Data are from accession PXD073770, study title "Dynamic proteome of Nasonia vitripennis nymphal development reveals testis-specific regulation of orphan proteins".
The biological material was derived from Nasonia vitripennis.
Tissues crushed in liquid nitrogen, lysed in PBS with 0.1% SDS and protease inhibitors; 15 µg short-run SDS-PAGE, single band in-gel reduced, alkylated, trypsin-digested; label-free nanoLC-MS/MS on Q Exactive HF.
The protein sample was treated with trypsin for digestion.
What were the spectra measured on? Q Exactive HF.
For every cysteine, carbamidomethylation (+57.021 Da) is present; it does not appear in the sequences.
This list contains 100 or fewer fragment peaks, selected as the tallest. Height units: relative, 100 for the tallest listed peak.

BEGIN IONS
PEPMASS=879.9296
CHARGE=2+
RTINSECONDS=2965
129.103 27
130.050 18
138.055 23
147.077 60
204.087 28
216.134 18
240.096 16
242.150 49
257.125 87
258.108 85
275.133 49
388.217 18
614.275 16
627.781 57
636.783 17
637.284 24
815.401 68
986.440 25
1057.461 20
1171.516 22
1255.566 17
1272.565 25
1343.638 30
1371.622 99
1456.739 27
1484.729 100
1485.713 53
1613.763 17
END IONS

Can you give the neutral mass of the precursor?
Neutral mass = 2 × (m/z − 1.00728) = 1757.845 Da.

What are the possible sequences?
ELEEERAEANTVLQQ (99%)

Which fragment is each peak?
130.05 y1-NH3
147.08 y1
242.15 int. LQ
257.13 y2-H2O
258.11 y2-NH3
275.13 y2
388.22 y3
627.78 b11-H2O^2
636.78 b11^2
637.28 b11^2 iso1
815.40 y14^2
986.44 b8
1057.46 b9
1171.52 b10
1272.57 b11
1343.64 a12
1371.62 b12
1484.73 b13

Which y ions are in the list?
y1, y2, y3 and y14.

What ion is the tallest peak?
The peak at m/z 1484.729 is assigned to b13, which represents the first 13 residues (ELEEERAEANTVL), charge 1+.